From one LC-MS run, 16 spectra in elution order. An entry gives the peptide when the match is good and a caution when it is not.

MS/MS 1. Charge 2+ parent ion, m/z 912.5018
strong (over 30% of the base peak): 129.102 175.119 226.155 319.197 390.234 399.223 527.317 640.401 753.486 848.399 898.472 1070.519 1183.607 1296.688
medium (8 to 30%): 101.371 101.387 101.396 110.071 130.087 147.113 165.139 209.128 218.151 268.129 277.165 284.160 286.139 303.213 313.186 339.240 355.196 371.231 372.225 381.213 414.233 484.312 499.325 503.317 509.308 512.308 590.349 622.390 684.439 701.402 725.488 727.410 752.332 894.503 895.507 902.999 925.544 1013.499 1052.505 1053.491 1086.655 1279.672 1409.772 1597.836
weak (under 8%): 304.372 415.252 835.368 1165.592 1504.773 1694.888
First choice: KPSTILIGDGNHSLATAK with an M+1 precursor 0.99
Explained intensity: 71%
Peak labels: [(1070.519, "y11"), (226.155, "b2"), (753.486, "b7"), (129.102, "y1-H2O"), (1296.688, "y13"), (1183.607, "y12"), (390.234, "y4"), (527.317, "b5"), (898.472, "y9"), (319.197, "y3"), (640.401, "b6"), (399.223, "internal-PSTI"), (286.139, "internal-PST"), (268.129, "internal-PST-H2O"), (512.308, "internal-PSTIL"), (590.349, "y6"), (147.113, "y1"), (503.317, "y5"), (218.151, "y2"), (499.325, "a5"), (509.308, "b5-H2O"), (209.128, "b2-NH3"), (1052.505, "y11-H2O"), (727.410, "y7"), (1013.499, "y10"), (1409.772, "y14"), (110.071, "imm. H"), (1279.672, "y13-NH3"), (313.186, "b3"), (902.999, "precursor-H2O^2"), (1053.491, "y11-NH3"), (622.390, "b6-H2O"), (725.488, "a7"), (372.225, "y4-H2O"), (414.233, "b4"), (130.087, "y1-NH3"), (415.252, "internal-STIL"), (1165.592, "y12-H2O")]

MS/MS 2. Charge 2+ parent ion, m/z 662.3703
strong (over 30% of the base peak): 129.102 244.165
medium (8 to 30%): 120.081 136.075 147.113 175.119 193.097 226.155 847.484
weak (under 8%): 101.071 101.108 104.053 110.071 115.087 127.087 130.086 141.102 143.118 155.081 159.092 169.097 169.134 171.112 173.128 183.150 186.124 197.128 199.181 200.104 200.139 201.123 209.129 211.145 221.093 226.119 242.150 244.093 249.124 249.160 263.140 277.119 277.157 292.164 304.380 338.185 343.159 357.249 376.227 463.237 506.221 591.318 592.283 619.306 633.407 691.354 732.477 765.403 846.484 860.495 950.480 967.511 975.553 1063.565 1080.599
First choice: no confident match

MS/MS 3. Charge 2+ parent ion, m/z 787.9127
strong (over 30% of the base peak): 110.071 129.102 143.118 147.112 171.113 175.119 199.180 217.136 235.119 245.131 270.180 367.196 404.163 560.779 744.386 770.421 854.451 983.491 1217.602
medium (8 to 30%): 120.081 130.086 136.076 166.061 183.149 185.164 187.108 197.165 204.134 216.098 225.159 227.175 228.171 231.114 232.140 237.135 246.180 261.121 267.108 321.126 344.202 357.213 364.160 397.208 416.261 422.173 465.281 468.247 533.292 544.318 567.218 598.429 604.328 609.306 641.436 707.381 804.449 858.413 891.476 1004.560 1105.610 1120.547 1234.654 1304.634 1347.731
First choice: GLVSPHEFYQAIGR with an M+1 precursor 0.99
Explained intensity: 38%
Peak labels: [(1217.602, "y10"), (983.491, "y8"), (854.451, "y7"), (171.113, "b2"), (110.071, "imm. H"), (175.119, "y1"), (560.779, "y9^2"), (270.180, "b3"), (143.118, "a2"), (120.081, "imm. F"), (136.076, "imm. Y"), (609.306, "y10^2"), (1120.547, "y9"), (1304.634, "y11"), (357.213, "b4"), (707.381, "y6"), (232.140, "y2"), (416.261, "y4"), (544.318, "y5"), (364.160, "internal-PHE")]

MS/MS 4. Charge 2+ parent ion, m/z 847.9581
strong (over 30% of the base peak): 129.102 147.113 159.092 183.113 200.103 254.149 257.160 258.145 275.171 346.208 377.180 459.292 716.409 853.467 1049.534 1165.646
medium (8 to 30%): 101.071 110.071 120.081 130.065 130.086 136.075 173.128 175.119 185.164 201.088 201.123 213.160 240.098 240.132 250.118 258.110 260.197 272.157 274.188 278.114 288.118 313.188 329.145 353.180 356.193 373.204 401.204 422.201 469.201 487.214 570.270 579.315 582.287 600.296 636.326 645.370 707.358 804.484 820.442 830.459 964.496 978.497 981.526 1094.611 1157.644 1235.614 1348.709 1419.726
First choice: LSAEQALQHAWIAQK with an M+1 precursor 0.99
Explained intensity: 72%
Peak labels: [(346.208, "y3"), (129.102, "y1-H2O"), (147.113, "y1"), (254.149, "b3-H2O"), (258.145, "y2-NH3"), (853.467, "y7"), (459.292, "y4"), (159.092, "imm. W"), (275.171, "y2"), (183.113, "b2-H2O"), (1165.646, "y10"), (1049.534, "b10"), (716.409, "y6"), (200.103, "internal-QA"), (257.160, "y2-H2O"), (645.370, "y5"), (130.086, "y1-NH3"), (1094.611, "y9"), (101.071, "imm. Q"), (1235.614, "b11"), (201.123, "b2"), (201.088, "internal-AE"), (600.296, "b6"), (981.526, "y8"), (401.204, "b4"), (1348.709, "b12"), (288.118, "internal-SAE"), (964.496, "y8-NH3"), (329.145, "internal-AEQ"), (173.128, "a2"), (240.098, "internal-EQ-H2O"), (110.071, "imm. H"), (978.497, "b9"), (1419.726, "b13"), (258.110, "internal-EQ"), (313.188, "internal-QAL"), (582.287, "b6-H2O"), (272.157, "b3")]

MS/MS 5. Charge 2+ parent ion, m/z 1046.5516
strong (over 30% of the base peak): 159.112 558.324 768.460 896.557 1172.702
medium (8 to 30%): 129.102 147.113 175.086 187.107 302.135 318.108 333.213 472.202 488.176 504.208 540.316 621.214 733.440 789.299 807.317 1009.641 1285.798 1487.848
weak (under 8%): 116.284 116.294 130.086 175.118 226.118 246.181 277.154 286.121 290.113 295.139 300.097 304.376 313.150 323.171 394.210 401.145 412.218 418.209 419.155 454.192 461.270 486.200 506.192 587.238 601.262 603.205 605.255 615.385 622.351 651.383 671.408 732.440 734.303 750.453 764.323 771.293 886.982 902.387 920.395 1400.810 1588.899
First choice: SVDW(diox)TSDIFIKPLPGVSAK 0.80 / something else 0.20
Peak labels: [(558.324, "y6"), (768.460, "y8"), (896.557, "y9"), (159.112, "a2"), (1009.641, "y10"), (187.107, "b2"), (147.113, "y1"), (302.135, "b3"), (129.102, "y1-H2O"), (540.316, "y6-H2O"), (130.086, "y1-NH3"), (750.453, "y8-H2O"), (412.218, "internal-PGVSA"), (461.270, "y5"), (671.408, "y7"), (886.982, "y16-H2O^2")]

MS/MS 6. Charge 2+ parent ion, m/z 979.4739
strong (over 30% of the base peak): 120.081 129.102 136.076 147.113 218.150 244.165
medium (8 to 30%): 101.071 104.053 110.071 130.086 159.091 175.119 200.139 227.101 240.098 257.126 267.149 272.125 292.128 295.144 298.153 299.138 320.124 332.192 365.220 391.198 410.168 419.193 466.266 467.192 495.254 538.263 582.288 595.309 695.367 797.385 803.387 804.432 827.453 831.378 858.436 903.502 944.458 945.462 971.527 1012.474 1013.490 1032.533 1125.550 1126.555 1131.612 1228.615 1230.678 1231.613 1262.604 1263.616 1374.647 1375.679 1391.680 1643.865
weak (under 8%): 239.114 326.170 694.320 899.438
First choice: FFDGVQHINTAMETFAK with an M+2 precursor 0.99
Explained intensity: 57%
Peak labels: [(120.081, "imm. F"), (129.102, "y1-H2O"), (147.113, "y1"), (218.150, "y2"), (130.086, "y1-NH3"), (101.071, "imm. Q"), (267.149, "a2"), (466.266, "y4"), (365.220, "y3"), (110.071, "imm. H"), (1263.616, "y11 M+1"), (1012.474, "y9"), (831.378, "b7"), (1126.555, "y10 M+1"), (1125.550, "y10"), (104.053, "imm. M"), (945.462, "b8 M+1"), (295.144, "b2"), (410.168, "b3"), (944.458, "b8"), (1262.604, "y11"), (803.387, "a7"), (797.385, "y7"), (272.125, "internal-DGV"), (467.192, "b4"), (200.139, "y2-H2O"), (595.309, "y5"), (320.124, "internal-FDG"), (419.193, "internal-FDGV"), (694.320, "b6")]

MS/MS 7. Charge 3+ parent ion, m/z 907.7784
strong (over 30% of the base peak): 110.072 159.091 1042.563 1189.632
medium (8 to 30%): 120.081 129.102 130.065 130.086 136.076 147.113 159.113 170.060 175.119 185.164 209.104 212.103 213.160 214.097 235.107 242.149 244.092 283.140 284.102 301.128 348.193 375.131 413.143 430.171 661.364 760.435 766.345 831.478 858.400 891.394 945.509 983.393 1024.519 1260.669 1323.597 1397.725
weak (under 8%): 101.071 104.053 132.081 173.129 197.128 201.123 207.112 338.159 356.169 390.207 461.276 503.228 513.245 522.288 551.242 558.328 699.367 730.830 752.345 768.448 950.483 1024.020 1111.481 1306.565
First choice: WNEMLFHDLHHAFPNAVGTLSQR with an M+1 precursor 0.99
Explained intensity: 69%
Peak labels: [(1042.563, "y10"), (159.091, "imm. W"), (110.072, "imm. H"), (1189.632, "y11"), (661.364, "y6"), (120.081, "imm. F"), (1260.669, "y12"), (284.102, "b2-NH3"), (430.171, "b3"), (301.128, "b2"), (175.119, "y1"), (760.435, "y7"), (283.140, "internal-PNA"), (209.104, "internal-HA"), (945.509, "y9"), (1323.597, "b10"), (831.478, "y8"), (1397.725, "y13"), (212.103, "internal-PN"), (413.143, "b3-NH3"), (1024.519, "y18^2 M+1"), (766.345, "b12^2"), (244.092, "internal-NE"), (375.131, "internal-NEM"), (101.071, "imm. Q"), (173.129, "internal-LS-CO"), (1024.020, "y18^2"), (730.830, "b11^2"), (201.123, "internal-LS"), (950.483, "y17^2"), (356.169, "internal-HAF"), (699.367, "y13^2"), (1306.565, "b10-NH3"), (513.245, "internal-LFHD"), (104.053, "imm. M"), (390.207, "y3")]

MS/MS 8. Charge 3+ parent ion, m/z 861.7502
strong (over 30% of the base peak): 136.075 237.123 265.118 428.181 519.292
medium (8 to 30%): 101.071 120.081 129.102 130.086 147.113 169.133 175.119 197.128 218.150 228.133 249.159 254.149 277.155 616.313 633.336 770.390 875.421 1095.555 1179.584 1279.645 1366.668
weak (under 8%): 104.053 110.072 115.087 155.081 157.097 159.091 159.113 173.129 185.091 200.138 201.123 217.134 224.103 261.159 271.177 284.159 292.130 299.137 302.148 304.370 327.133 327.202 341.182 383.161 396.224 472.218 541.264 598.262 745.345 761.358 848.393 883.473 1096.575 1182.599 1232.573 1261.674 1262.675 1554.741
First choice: TYYIFGSPVGMSPSPDIHNPGFAK with an M+1 precursor 0.99
Explained intensity: 83%
Peak labels: [(237.123, "a2"), (265.118, "b2"), (136.075, "imm. Y"), (428.181, "b3"), (519.292, "y5"), (1279.645, "y12"), (249.159, "internal-YI-CO"), (129.102, "y1-H2O"), (120.081, "imm. F"), (169.133, "internal-PV-CO"), (147.113, "y1"), (1366.668, "y13"), (254.149, "internal-PVG"), (633.336, "y6"), (277.155, "internal-YI"), (1095.555, "y10"), (197.128, "internal-PV"), (616.313, "y6-NH3"), (770.390, "y7"), (130.086, "y1-NH3"), (218.150, "y2"), (200.138, "y2-H2O"), (185.091, "internal-SP"), (1554.741, "y15"), (883.473, "y8"), (292.130, "internal-FGS"), (110.072, "imm. H"), (201.123, "y2-NH3"), (104.053, "imm. M"), (341.182, "internal-GSPV"), (261.159, "internal-IF"), (541.264, "b4"), (155.081, "internal-PG"), (157.097, "internal-VG"), (299.137, "internal-YY-CO"), (1182.599, "y11"), (302.148, "internal-PGF"), (327.133, "internal-YY"), (1232.573, "y23-NH3^2"), (284.159, "internal-SPV"), (745.345, "b6")]

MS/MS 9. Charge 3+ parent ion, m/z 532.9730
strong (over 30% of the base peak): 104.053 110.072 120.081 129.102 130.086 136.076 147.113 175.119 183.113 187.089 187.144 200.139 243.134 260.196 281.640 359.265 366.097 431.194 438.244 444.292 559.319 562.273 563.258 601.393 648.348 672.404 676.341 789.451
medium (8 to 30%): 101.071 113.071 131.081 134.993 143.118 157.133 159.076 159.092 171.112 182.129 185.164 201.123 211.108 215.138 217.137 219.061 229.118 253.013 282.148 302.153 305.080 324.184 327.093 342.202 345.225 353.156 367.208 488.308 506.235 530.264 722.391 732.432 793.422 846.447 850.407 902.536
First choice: QVASHGIIGMLEVIK with an M+2 precursor 0.90 / Q(deam)VASHGIIGMLEVIK with an M+1 precursor 0.05
Explained intensity: 56%
Peak labels (first sequence): [(789.451, "y7"), (147.113, "y1"), (563.258, "b6-NH3"), (676.341, "b7-NH3"), (260.196, "y2"), (110.072, "imm. H"), (129.102, "y1-H2O"), (200.139, "a2"), (130.086, "y1-NH3"), (243.134, "internal-LE"), (562.273, "b6-H2O"), (359.265, "y3"), (601.393, "y5"), (104.053, "imm. M"), (281.640, "b6-H2O^2"), (431.194, "internal-GMLE"), (902.536, "y8"), (143.118, "internal-VA-CO"), (488.308, "y4"), (342.202, "internal-LEV"), (131.081, "internal-AS-CO"), (229.118, "internal-EV"), (846.447, "b9-NH3"), (159.076, "internal-AS"), (211.108, "b2-NH3"), (506.235, "b5-NH3"), (215.138, "internal-LE-CO"), (302.153, "internal-IGM"), (101.071, "a1"), (353.156, "internal-ASHG"), (171.112, "internal-VA"), (201.123, "internal-EV-CO"), (282.148, "b3-NH3"), (732.432, "y6")]

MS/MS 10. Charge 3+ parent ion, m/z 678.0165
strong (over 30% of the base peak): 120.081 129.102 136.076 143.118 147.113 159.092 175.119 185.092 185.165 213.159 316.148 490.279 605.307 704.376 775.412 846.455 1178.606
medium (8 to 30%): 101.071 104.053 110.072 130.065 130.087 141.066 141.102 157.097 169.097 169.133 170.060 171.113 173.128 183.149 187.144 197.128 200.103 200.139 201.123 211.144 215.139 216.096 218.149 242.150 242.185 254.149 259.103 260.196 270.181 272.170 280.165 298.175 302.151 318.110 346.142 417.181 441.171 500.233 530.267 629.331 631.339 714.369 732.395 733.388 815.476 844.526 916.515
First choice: VLVDMAVASGNQAAVDALMR with an M+1 precursor 0.85 / something else 0.15
Explained intensity: 37%
Peak labels: [(185.165, "a2"), (775.412, "y7"), (213.159, "b2"), (846.455, "y8"), (704.376, "y6"), (490.279, "y4"), (605.307, "y5"), (175.119, "y1"), (101.071, "imm. Q"), (629.331, "b6"), (104.053, "imm. M"), (417.181, "internal-VDMA"), (216.096, "internal-ASG"), (318.110, "internal-DMA"), (242.150, "internal-AVA"), (302.151, "internal-MAV"), (346.142, "internal-VDM"), (259.103, "internal-SGN")]

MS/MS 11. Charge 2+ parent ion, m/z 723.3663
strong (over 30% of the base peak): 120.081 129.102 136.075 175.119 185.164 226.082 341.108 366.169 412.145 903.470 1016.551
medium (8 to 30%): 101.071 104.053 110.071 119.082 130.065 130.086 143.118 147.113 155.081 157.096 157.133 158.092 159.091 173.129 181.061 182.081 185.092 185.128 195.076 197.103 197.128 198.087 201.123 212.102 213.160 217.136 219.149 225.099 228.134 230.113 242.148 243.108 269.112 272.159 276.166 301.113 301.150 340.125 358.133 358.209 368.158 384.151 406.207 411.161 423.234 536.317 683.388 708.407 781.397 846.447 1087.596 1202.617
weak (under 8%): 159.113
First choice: QNDALGYFIFTR with an M+1 precursor 0.99
Explained intensity: 57%
Peak labels: [(903.470, "y7"), (341.108, "b3-NH3"), (120.081, "imm. F"), (1016.551, "y8"), (412.145, "b4-NH3"), (175.119, "y1"), (136.075, "imm. Y"), (226.082, "b2-NH3"), (683.388, "y5"), (101.071, "a1"), (423.234, "y3"), (340.125, "b3-H2O"), (846.447, "y6"), (225.099, "b2-H2O"), (1202.617, "y10"), (1087.596, "y9"), (411.161, "b4-H2O"), (358.133, "b3"), (368.158, "internal-GYF"), (536.317, "y4"), (157.133, "internal-AL-CO"), (276.166, "y2"), (301.113, "internal-NDA"), (406.207, "y3-NH3"), (185.128, "internal-AL"), (158.092, "y1-NH3"), (242.148, "internal-ALG"), (243.108, "b2")]

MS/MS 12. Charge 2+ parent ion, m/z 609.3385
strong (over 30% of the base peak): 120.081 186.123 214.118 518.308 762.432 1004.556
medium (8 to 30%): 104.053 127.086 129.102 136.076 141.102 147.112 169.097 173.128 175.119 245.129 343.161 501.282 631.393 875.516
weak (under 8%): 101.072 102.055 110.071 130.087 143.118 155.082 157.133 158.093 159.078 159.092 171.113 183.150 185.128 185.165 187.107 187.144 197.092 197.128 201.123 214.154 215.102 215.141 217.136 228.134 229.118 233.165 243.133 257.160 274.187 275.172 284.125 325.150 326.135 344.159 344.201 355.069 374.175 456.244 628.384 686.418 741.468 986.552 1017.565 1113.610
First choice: NVELMIPFVR 0.99
Precursor mass error: -1.1 ppm
Explained intensity: 73%
Cleavage: one end was not made by the enzyme
Peak labels: [(186.123, "a2"), (214.118, "b2"), (1004.556, "y8"), (518.308, "y4"), (762.432, "y6"), (120.081, "imm. F"), (875.516, "y7"), (343.161, "b3"), (175.119, "y1"), (631.393, "y5"), (501.282, "y4-NH3"), (104.053, "imm. M"), (245.129, "internal-PF"), (102.055, "imm. E"), (201.123, "internal-VE-CO"), (215.141, "internal-EL-CO"), (456.244, "b4"), (243.133, "internal-EL"), (197.092, "b2-NH3"), (986.552, "y8-H2O"), (257.160, "y2-NH3"), (326.135, "b3-NH3"), (229.118, "internal-VE"), (158.093, "y1-NH3"), (374.175, "internal-ELM"), (325.150, "b3-H2O"), (274.187, "y2")]

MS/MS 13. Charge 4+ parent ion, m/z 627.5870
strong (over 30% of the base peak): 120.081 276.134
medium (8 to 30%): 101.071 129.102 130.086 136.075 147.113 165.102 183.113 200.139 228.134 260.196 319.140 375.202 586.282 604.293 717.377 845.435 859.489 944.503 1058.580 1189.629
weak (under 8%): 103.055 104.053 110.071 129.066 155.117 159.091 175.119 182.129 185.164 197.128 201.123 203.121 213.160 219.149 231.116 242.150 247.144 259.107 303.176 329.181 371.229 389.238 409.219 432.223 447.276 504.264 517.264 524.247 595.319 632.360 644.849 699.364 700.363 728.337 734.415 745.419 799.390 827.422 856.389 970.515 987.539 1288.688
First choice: KAETSSLQN(deam)FQVLAQNLKDEIK with an M+2 precursor 0.45 / KAETSSLQNFQ(deam)VLAQNLKDEIK with an M+2 precursor 0.30 / KAETSSLQNFQVLAQNLKDEIK with an M+3 precursor 0.10
Peak labels (first sequence): [(120.081, "imm. F"), (276.134, "internal-FQ"), (101.071, "imm. Q"), (845.435, "b8"), (129.102, "y1-H2O"), (717.377, "b7"), (147.113, "y1"), (604.293, "b6"), (260.196, "y2"), (200.139, "b2"), (375.202, "internal-FQV"), (130.086, "y1-NH3"), (586.282, "b6-H2O"), (1058.580, "y9"), (183.113, "b2-NH3"), (228.134, "internal-QV"), (859.489, "y7"), (185.164, "internal-VL-CO"), (700.363, "b7-H2O M+1"), (504.264, "y4"), (242.150, "internal-LQ"), (632.360, "y5"), (201.123, "internal-SL"), (699.364, "b7-H2O"), (329.181, "b3"), (987.539, "y8"), (517.264, "b5"), (182.129, "b2-H2O"), (389.238, "y3"), (827.422, "b8-H2O"), (970.515, "y8-NH3"), (371.229, "y3-H2O"), (213.160, "internal-VL")]

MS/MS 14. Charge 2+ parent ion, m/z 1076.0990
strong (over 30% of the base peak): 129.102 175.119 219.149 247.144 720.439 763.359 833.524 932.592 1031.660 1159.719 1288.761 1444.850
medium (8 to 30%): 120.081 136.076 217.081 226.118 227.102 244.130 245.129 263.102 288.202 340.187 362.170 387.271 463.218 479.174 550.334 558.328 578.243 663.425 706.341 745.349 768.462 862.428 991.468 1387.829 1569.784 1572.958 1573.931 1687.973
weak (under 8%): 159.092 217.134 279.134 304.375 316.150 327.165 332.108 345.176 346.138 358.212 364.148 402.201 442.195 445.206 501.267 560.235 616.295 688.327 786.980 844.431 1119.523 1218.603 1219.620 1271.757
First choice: VFDTDKGVEQVVLGLYVIR with an M+1 precursor 0.99
Explained intensity: 79%
Peak labels: [(1444.850, "y13"), (1288.761, "y11"), (932.592, "y8"), (720.439, "y6"), (833.524, "y7"), (175.119, "y1"), (1159.719, "y10"), (219.149, "a2"), (1031.660, "y9"), (247.144, "b2"), (763.359, "b7"), (362.170, "b3"), (120.081, "imm. F"), (550.334, "y4"), (862.428, "b8"), (1387.829, "y12"), (578.243, "b5"), (244.130, "internal-DK"), (463.218, "b4"), (387.271, "y3"), (288.202, "y2"), (745.349, "b7-H2O"), (479.174, "internal-FDTD"), (706.341, "b6"), (217.081, "internal-DT"), (1572.958, "y14"), (263.102, "internal-FD"), (136.076, "imm. Y"), (991.468, "b9"), (1687.973, "y15"), (663.425, "y5"), (345.176, "internal-TDK"), (560.235, "b5-H2O"), (332.108, "internal-DTD"), (327.165, "internal-TDK-H2O"), (786.980, "y14^2"), (364.148, "internal-FDT"), (688.327, "b6-H2O"), (346.138, "internal-FDT-H2O"), (1218.603, "b11"), (1119.523, "b10"), (445.206, "b4-H2O"), (402.201, "internal-TDKG")]

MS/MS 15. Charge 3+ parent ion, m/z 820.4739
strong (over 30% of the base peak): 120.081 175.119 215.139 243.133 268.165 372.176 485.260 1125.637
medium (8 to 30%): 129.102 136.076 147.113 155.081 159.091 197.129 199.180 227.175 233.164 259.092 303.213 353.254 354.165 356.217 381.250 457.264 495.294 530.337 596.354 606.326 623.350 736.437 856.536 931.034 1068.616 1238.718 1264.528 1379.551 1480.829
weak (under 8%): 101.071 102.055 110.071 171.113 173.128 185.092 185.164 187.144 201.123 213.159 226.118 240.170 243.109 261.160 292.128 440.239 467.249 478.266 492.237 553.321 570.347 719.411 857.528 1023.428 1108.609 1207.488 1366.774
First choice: LEELLPGIINQLGPDNLVNLKR with an M+1 precursor 0.99
Explained intensity: 70%
Peak labels: [(243.133, "b2"), (372.176, "b3"), (215.139, "a2"), (1125.637, "y10"), (268.165, "internal-LPG"), (175.119, "y1"), (485.260, "b4"), (155.081, "internal-PG"), (931.034, "y17^2"), (1238.718, "y11"), (227.175, "internal-LL"), (259.092, "internal-EE"), (1068.616, "y9"), (381.250, "internal-LLPG"), (199.180, "internal-LL-CO"), (1480.829, "y13"), (530.337, "y4"), (856.536, "y7"), (457.264, "a4"), (623.350, "internal-PGIINQ"), (354.165, "b3-H2O"), (356.217, "internal-ELL"), (495.294, "internal-PGIIN"), (303.213, "y2"), (185.164, "internal-LV-CO"), (102.055, "imm. E"), (243.109, "internal-NQ"), (101.071, "imm. Q"), (1366.774, "y12"), (213.159, "internal-LV"), (467.249, "b4-H2O"), (171.113, "internal-GI"), (1108.609, "y10-NH3")]

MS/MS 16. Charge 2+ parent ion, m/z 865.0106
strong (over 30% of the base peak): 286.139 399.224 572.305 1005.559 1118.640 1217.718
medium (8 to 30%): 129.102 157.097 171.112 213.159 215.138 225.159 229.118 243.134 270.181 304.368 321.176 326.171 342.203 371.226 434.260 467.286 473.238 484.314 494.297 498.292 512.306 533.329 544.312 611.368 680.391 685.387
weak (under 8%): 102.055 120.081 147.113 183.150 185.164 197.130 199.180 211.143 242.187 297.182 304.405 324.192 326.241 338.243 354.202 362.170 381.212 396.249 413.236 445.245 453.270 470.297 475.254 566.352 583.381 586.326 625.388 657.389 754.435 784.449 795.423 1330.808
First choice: none found

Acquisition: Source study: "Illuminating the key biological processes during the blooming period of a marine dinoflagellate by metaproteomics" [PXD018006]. The sample originates from Prorocentrum donghaiense. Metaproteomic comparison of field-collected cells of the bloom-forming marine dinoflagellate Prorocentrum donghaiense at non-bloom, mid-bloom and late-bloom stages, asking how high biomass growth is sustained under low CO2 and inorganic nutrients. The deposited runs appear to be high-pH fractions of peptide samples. Trypsin digestion, Strata-X C18 desalting, high-pH reversed-phase fractionation into 10 fractions, each analysed twice by nano-LC-MS/MS on a Q Exactive HF, data-dependent top-30 acquisition, label-free. Sample details: material: cells (field phytoplankton); setting: coastal sea, dinoflagellate bloom area; extract: tryptic peptides, high-pH reversed-phase fraction. Enzyme: trypsin. Instrument: Q Exactive HF, HCD.